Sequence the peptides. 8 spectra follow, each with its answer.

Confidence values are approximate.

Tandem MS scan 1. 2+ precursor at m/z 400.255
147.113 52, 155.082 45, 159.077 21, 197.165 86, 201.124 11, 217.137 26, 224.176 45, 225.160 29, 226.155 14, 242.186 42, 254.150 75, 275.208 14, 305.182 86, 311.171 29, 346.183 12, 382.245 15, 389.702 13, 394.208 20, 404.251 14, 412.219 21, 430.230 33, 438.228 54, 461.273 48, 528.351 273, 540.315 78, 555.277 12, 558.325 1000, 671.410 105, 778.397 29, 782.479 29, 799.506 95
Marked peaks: 147.113 [y1 +K], 305.182 [y3 +GT], 404.251 [y4 +V], 461.273 [y5 +G], 558.325 [y6 +P], 671.410 [y7 +L], 242.186 [b2 +KL], 540.315 [y6-H2O], 224.176 [b2-H2O], 225.160 [b2-NH3], 799.506 [p], 155.082 [int(PG)], 159.077 [int(GT)], 254.150 [int(PGV)], 311.171 [int(PGVG)], 412.219 [int(PGVGT)]
Best hit: KLPGVGTK
Probability: 0.99

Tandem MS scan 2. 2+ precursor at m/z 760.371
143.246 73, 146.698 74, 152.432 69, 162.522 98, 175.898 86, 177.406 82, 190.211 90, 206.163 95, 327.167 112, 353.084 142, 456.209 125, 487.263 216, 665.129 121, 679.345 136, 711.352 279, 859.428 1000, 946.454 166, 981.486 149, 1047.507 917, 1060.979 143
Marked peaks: 487.263 [y5], 859.428 [y9], 946.454 [y10 +S], 1047.507 [y11 +T], 327.167 [b4-H2O], 456.209 [b5-NH3]
Best hit: TGSVQTSPSSTPGTGR
Probability: 0.90

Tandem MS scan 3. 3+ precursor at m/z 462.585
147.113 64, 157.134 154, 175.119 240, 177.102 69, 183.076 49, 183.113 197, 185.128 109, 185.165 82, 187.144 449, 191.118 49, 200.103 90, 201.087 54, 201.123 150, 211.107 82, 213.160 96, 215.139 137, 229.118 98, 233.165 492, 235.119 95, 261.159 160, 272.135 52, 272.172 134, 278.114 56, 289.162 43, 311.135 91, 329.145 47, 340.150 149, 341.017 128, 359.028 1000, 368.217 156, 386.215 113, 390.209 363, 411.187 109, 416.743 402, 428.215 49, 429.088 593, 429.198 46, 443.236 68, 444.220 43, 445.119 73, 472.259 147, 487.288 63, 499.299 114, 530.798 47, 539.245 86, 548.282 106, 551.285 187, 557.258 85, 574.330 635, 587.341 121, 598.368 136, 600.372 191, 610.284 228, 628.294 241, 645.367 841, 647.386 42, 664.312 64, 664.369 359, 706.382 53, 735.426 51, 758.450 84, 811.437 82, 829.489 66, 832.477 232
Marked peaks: 175.119 [y1 +R], 289.162 [y2 +N], 390.209 [y3 +T], 574.330 [y5 +LA], 645.367 [y6 +A], 758.450 [y7 +L], 829.489 [y8 +A], 229.118 [b2 +EV], 429.198 [b4 +EA], 557.258 [b5 +Q], 628.294 [b6 +A], 272.135 [y2-NH3], 443.236 [y4-H2O], 444.220 [y4-NH3], 211.107 [b2-H2O], 340.150 [b3-H2O], 411.187 [b4-H2O], 539.245 [b5-H2O], 610.284 [b6-H2O], 201.123 [a2], 311.135 [int(EAQ-H2O)], 329.145 [int(EAQ)], 428.215 [int(VEAQ)]
Best hit: EVEAQALALATNR
Probability: 0.99

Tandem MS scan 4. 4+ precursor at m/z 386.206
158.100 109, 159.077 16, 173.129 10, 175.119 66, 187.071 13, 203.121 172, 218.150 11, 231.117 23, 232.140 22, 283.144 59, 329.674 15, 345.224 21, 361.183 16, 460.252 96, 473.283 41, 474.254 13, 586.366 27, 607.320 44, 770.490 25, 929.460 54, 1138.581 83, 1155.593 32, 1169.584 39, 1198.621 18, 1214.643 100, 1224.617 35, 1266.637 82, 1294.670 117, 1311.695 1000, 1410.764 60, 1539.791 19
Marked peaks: 218.150 [y2 +AK], 1198.621 [y10], 1311.695 [y11 +I], 1410.764 [y12 +V], 231.117 [b2 +MV], 329.674 [y6-NH3²⁺], 1294.670 [y11-NH3], 203.121 [a2]
Best hit: MVIEKEHSLQEAK
Probability: 0.90

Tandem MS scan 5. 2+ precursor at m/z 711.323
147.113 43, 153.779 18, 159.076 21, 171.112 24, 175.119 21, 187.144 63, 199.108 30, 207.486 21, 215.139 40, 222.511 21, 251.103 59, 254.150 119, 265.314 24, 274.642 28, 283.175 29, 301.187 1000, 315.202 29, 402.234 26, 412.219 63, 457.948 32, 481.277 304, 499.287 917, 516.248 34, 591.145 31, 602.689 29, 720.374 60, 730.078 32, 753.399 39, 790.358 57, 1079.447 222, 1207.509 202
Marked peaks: 175.119 [y1 +R], 790.358 [y6], 1079.447 [y9 +SSD], 1207.509 [y11 +GA], 215.139 [b2 +LT], 254.150 [b3-H2O], 412.219 [b5-H2O], 187.144 [a2]
Best hit: LTGASSDVEEEER
Probability: 0.90

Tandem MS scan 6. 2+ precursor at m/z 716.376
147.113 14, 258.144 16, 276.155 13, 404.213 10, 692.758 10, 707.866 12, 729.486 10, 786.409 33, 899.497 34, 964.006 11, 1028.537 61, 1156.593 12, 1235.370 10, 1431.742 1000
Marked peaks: 147.113 [y1 +K], 276.155 [y2 +E], 404.213 [y3 +Q], 786.409 [b8], 899.497 [b9 +I], 1028.537 [b10 +E], 1156.593 [b11 +Q], 258.144 [y2-H2O], 707.866 [p-NH3²⁺], 1431.742 [p]
Best hit: SASRPSSLIEQEK
Probability: 0.90

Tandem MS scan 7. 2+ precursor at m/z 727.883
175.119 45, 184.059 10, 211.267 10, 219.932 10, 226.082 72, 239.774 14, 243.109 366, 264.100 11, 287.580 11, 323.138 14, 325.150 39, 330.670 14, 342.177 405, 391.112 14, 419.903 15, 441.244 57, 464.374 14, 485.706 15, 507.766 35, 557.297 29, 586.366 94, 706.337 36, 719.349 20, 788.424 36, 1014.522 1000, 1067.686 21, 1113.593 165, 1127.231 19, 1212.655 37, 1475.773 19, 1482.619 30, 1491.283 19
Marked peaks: 175.119 [y1 +R], 586.366 [y5], 788.424 [y7 +SD], 1014.522 [y9 +PE], 507.766 [y9²⁺], 1113.593 [y10 +V], 557.297 [y10²⁺], 1212.655 [y11 +V], 243.109 [b2 +NQ], 342.177 [b3 +V], 441.244 [b4 +V], 226.082 [b2-NH3], 325.150 [b3-NH3]
Best hit: NQVVPESDSPVKR
Probability: 0.99

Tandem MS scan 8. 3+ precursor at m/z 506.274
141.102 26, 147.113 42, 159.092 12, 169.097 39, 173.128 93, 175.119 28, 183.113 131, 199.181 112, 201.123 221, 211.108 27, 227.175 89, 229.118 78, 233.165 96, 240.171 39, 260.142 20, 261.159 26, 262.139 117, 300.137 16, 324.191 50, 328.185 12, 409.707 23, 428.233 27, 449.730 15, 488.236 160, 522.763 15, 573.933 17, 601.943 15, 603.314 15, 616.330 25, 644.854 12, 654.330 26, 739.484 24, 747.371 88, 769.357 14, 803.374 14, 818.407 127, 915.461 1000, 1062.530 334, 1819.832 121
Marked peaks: 147.113 [y1 +K], 262.139 [y2 +D], 488.236 [y4 +PE], 616.330 [y5 +K], 747.371 [y6 +M], 818.407 [y7 +A], 409.707 [y7²⁺], 915.461 [y8 +P], 1062.530 [y9 +F], 644.854 [y11²⁺ +LL], 229.118 [b2 +EV], 522.763 [y9-H2O²⁺], 211.108 [b2-H2O], 324.191 [b3-H2O], 201.123 [a2], 141.102 [int(PA-CO)], 169.097 [int(PA)], 199.181 [int(LL-CO)], 227.175 [int(LL)], 233.165 [int(LF-CO)], 260.142 [int(MK)], 261.159 [int(LF)], 300.137 [int(PAM)], 428.233 [int(PAMK)], 654.330 [int(PAMKPE)]
Best hit: EVLLFPAMKPEDK
Probability: 0.99

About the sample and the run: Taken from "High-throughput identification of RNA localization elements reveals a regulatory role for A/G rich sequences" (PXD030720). Derived from Mus musculus. Proteins were proteolysed with trypsin. For these measurements the instrument was Q Exactive HF. Processing: isotope clusters collapsed and converted to charge 1; other peaks left as measured.